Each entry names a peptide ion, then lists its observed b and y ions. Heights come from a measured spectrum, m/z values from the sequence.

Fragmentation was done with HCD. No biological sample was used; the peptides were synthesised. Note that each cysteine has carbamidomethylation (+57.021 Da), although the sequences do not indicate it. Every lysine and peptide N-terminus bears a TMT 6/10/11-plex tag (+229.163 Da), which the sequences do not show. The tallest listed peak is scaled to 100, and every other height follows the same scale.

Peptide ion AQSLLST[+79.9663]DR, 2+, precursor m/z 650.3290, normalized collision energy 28
175.12 / 84 "y1+"
290.15 / 100 "y2+"
301.21 / 17 "b1+"
429.27 / 10 "b2+"
516.30 / 7 "b3+"
629.38 / 23 "b4+"
671.28 / 2 "y5+"
742.47 / 36 "b5+"
829.50 / 5 "b6+"
1125.54 / 8 "b8+"

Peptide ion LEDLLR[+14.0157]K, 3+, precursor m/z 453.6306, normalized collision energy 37
273.70 / 2 "y2++"
330.24 / 2 "y3++"
343.25 / 10 "b1+"
376.28 / 51 "y1+"
386.78 / 100 "y4++"
444.30 / 16 "y5++"
472.30 / 14 "b2+"
492.31 / 3 "b6++"
508.82 / 11 "y6++"
587.32 / 97 "b3+"
700.41 / 30 "b4+"
813.49 / 8 "b5+"
1016.63 / 1 "y6+"

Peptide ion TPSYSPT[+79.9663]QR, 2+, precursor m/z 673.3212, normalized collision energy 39
175.12 / 54 "y1+"
303.18 / 27 "y2+"
331.22 / 100 "b1+"
515.30 / 10 "b3+"
678.37 / 21 "b4+"
765.40 / 44 "b5+"

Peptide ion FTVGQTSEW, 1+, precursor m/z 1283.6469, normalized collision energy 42
205.10 / 3 "y1+"
377.24 / 100 "b1+"
478.29 / 98 "b2+"
577.35 / 25 "b3+"
634.38 / 29 "b4+"
762.43 / 16 "b5+"
863.48 / 3 "b6+"

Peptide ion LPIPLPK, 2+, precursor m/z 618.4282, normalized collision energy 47
343.25 / 43 "b1+"
376.28 / 17 "y1+"
440.31 / 12 "b2+"
473.33 / 100 "y2+"
553.39 / 8 "b3+"
586.41 / 6 "y3+"
683.47 / 15 "y4+"
796.55 / 1 "y5+"

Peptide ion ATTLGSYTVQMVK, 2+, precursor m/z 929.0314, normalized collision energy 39
301.21 / 54 "b1+"
376.28 / 100 "y1+"
402.26 / 41 "b2+"
475.34 / 40 "y2+"
503.30 / 63 "b3+"
606.38 / 40 "y3+"
616.39 / 40 "b4+"
673.41 / 33 "b5+"
734.44 / 34 "y4+"
760.44 / 35 "b6+"
833.51 / 18 "y5+"
923.50 / 24 "b7+"
934.56 / 16 "y6+"
1024.55 / 31 "b8+"
1097.62 / 8 "y7+"
1123.62 / 16 "b9+"
1184.65 / 7 "y8+"
1241.68 / 21 "y9+"
1251.68 / 23 "b10+"
1354.76 / 7 "y10+"
1382.72 / 9 "b11+"
1455.81 / 5 "y11+"
1481.79 / 5 "b12+"
1556.86 / 5 "y12+"

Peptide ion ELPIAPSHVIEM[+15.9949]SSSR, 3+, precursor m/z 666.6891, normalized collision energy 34
175.12 / 17 "y1+"
262.15 / 3 "y2+"
349.18 / 6 "y3+"
359.21 / 17 "b1+"
436.22 / 8 "y4+"
472.30 / 65 "b2+"
531.26 / 27 "y9++"
537.81 / 60 "b8++"
569.35 / 9 "b3+"
574.77 / 3 "y10++"
583.25 / 6 "y5+"
587.35 / 38 "b9++"
623.30 / 31 "y11++"
643.89 / 13 "b10++"
658.82 / 9 "y12++"
682.43 / 62 "b4+"
708.41 / 9 "b11++"
712.29 / 21 "y6+"
753.47 / 100 "b5+"
763.89 / 3 "y14++"
820.43 / 4 "y15++"
825.38 / 46 "y7+"
924.45 / 21 "y8+"
937.56 / 30 "b7+"
1061.50 / 4 "y9+"
1148.54 / 4 "y10+"
1245.59 / 4 "y11+"

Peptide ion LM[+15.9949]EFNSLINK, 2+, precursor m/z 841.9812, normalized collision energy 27
343.25 / 83 "b1+"
376.28 / 59 "y1+"
490.32 / 100 "y2+"
603.40 / 44 "y3+"
619.33 / 28 "b3+"
716.49 / 18 "y4+"
766.40 / 19 "b4+"
803.52 / 26 "y5+"
880.44 / 17 "b5+"
917.56 / 31 "y6+"
967.48 / 12 "b6+"
1064.63 / 27 "y7+"
1080.56 / 17 "b7+"
1193.64 / 36 "b8+"
1307.69 / 8 "b9+"
1340.71 / 17 "y9+"

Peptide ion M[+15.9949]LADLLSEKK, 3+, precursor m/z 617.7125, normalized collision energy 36
367.27 / 29 "y2++"
376.28 / 21 "y1+"
377.21 / 14 "b1+"
431.79 / 11 "y3++"
475.31 / 23 "y4++"
490.29 / 5 "b2+"
531.85 / 12 "y5++"
561.33 / 4 "b3+"
588.39 / 100 "y6++"
645.91 / 17 "y7++"
676.35 / 19 "b4+"
681.42 / 34 "y8++"
733.53 / 6 "y2+"
737.97 / 39 "y9++"
789.44 / 7 "b5+"
862.58 / 5 "y3+"
902.52 / 3 "b6+"
949.61 / 18 "y4+"
989.55 / 1 "b7+"
1062.69 / 6 "y5+"
1118.60 / 2 "b8+"
1175.78 / 2 "y6+"
1290.80 / 3 "y7+"
1361.84 / 2 "y8+"
1474.92 / 9 "y9+"

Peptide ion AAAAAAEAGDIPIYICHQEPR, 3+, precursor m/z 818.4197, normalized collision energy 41
175.12 / 16 "y1+"
272.17 / 56 "y2+"
301.21 / 16 "b1+"
333.67 / 2 "y5++"
372.24 / 21 "b2+"
401.21 / 4 "y3+"
413.68 / 4 "y6++"
443.28 / 37 "b3+"
514.32 / 71 "b4+"
529.27 / 8 "y4+"
551.76 / 2 "y8++"
585.36 / 100 "b5+"
656.39 / 64 "b6+"
666.33 / 15 "y5+"
785.44 / 33 "b7+"
826.36 / 21 "y6+"
856.47 / 9 "b8+"
913.49 / 5 "b9+"
939.45 / 14 "y7+"
1028.52 / 41 "b10+"
1041.51 / 6 "y19++"
1102.51 / 21 "y8+"
1141.61 / 2 "b11+"
1215.59 / 4 "y9+"
1312.65 / 27 "y10+"

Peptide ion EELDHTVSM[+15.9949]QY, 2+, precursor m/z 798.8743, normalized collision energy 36
182.08 / 2 "y1+"
310.14 / 5 "y2+"
359.21 / 4 "b1+"
427.22 / 37 "b5++"
457.18 / 2 "y3+"
477.74 / 30 "b6++"
488.26 / 13 "b2+"
527.27 / 4 "b7++"
570.79 / 7 "b8++"
601.34 / 11 "b3+"
708.34 / 2 "b10++"
716.37 / 100 "b4+"
853.43 / 22 "b5+"
954.47 / 13 "b6+"
1053.54 / 4 "b7+"
1140.57 / 3 "b8+"

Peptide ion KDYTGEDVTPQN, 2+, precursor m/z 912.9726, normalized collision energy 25
261.12 / 3 "y2+"
358.17 / 100 "y3+"
459.22 / 14 "y4+"
558.29 / 1 "y5+"
576.82 / 2 "b6++"
587.43 / 1 "b1+"
634.33 / 15 "b7++"
683.87 / 10 "b8++"
702.46 / 5 "b2+"
734.39 / 38 "b9++"
782.92 / 2 "b10++"
846.95 / 23 "b11++"
966.57 / 1 "b4+"
1152.63 / 1 "b6+"
1267.66 / 2 "b7+"
1366.73 / 3 "b8+"
1467.77 / 9 "b9+"

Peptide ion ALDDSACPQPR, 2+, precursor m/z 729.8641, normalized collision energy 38
175.12 / 12 "y1+"
272.17 / 34 "y2+"
301.21 / 68 "b1+"
400.23 / 2 "y3+"
414.29 / 24 "b2+"
497.28 / 31 "y4+"
529.32 / 61 "b3+"
644.35 / 72 "b4+"
657.31 / 10 "y5+"
728.35 / 8 "y6+"
731.38 / 26 "b5+"
802.41 / 44 "b6+"
815.38 / 100 "y7+"
930.41 / 54 "y8+"
962.45 / 48 "b7+"
1045.44 / 20 "y9+"
1158.52 / 19 "y10+"
1187.56 / 10 "b9+"

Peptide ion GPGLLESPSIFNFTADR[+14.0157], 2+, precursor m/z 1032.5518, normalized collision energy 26
189.13 / 100 "y1+"
287.19 / 29 "b1+"
375.20 / 4 "y3+"
441.27 / 8 "b3+"
476.25 / 4 "y4+"
554.35 / 27 "b4+"
667.43 / 23 "b5+"
737.36 / 4 "y6+"
796.48 / 47 "b6+"
883.51 / 35 "b7+"
889.46 / 17 "y16++"
1180.68 / 7 "b10+"
1181.59 / 22 "y10+"
1268.63 / 26 "y11+"
1327.75 / 6 "b11+"
1397.67 / 10 "y12+"
1510.75 / 10 "y13+"
1777.91 / 5 "y16+"
1875.97 / 15 "b16+"